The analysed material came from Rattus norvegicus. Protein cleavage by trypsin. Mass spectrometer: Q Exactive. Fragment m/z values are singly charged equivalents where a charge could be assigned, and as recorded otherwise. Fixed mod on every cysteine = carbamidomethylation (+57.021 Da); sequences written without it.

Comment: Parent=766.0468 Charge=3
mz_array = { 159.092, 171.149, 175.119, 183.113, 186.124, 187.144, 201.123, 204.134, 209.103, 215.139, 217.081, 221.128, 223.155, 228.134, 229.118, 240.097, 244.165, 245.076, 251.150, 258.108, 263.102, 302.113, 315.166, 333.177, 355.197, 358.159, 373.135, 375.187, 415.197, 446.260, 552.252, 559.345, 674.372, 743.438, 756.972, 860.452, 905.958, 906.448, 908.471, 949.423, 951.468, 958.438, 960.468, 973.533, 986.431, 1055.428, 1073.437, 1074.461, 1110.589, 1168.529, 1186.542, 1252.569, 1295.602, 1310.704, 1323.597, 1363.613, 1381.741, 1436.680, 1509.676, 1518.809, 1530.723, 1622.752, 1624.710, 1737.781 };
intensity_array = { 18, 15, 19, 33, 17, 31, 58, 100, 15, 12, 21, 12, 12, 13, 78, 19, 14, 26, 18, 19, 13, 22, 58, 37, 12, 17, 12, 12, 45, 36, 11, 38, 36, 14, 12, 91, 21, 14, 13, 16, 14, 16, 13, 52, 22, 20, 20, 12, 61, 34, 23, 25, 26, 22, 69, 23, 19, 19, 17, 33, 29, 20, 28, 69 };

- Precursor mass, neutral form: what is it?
  Neutral mass: 2295.119 Da; formula: (m/z − 1.00728) × 3.

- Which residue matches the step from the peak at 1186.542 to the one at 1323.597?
  The distance between the peaks is 137.055, which fits the residue mass of histidine (H), 137.059.

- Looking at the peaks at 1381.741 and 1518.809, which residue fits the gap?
  The interval measures 137.068 and matches histidine (H), residue mass 137.059.

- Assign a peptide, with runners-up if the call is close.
  LN(deam)EQYEHASIHLWDLLEGK
Probability correct: 0.98

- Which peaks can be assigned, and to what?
  y2 +GK = 204.13, y3 +E = 333.18, y4 +L = 446.26, y5 +L = 559.35, y6 +D = 674.37, y7 +W = 860.45, y8 +L = 973.53, y9 +H = 1110.59, y11 +SI = 1310.70, y12 +A = 1381.74, y13 +H = 1518.81, y15^2+ +YE = 905.96, b2 +LN(deam) = 229.12, b3 +E = 358.16, b8 = 986.43, b10 +SI = 1186.54, b11 +H = 1323.60, b12 +L = 1436.68, b13 +W = 1622.75, b14 +D = 1737.78, y2-18 = 186.12, y3-18 = 315.17, b10-18 = 1168.53, a2 = 201.12, a11 = 1295.60, internal HA = 209.10, internal N(deam)E-28 = 217.08, internal IH-28 = 223.16, internal EQ-18 = 240.10, internal N(deam)E = 245.08, internal IH = 251.15, internal EQ = 258.11, internal WD = 302.11, internal N(deam)EQ = 373.14, internal LWD = 415.20, internal HLWD = 552.25, imm(W) = 159.09